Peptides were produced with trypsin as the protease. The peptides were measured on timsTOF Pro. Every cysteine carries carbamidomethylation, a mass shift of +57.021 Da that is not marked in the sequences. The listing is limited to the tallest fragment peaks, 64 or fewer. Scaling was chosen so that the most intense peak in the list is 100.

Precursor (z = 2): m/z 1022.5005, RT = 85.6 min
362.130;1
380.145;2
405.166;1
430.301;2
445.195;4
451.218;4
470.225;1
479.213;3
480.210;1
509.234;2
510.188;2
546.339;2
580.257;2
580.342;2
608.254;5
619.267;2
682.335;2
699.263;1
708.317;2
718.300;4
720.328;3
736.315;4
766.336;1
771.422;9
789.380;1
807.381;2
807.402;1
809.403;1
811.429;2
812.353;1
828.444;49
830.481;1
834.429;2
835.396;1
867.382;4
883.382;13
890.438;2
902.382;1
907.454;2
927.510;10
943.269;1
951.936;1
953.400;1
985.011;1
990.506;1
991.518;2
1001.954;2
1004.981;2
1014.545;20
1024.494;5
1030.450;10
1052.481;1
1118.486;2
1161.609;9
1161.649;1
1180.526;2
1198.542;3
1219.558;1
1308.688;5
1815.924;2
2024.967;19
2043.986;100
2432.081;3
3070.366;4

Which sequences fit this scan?
YTDVEQFFSVGPEDGIIK
Reliability: secure, 99%

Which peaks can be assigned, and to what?
| m/z | ion |
|---|---|
| 362.130 | b(3)-H2O |
| 380.145 | b(3) |
| 430.301 | y(4) |
| 445.195 | int. TDVE |
| 451.218 | a(4) |
| 479.213 | b(4) |
| 580.257 | a(5) |
| 608.254 | b(5) |
| 708.317 | a(6) |
| 718.300 | b(6)-H2O |
| 736.315 | b(6) |
| 771.422 | y(7) |
| 828.444 | y(8) |
| 883.382 | b(7) |
| 890.438 | y(16)^2 |
| 927.510 | y(9) |
| 1014.545 | y(10) |
| 1030.450 | b(8) |
| 1161.609 | y(11) |
| 1198.542 | b(10)-H2O |
| 1308.688 | y(12) |
| 2043.986 | precursor |

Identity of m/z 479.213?
m/z 479.213 represents b(4), namely the first 4 residues (YTDV), charge 1+.

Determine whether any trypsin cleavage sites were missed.
No missed cleavages.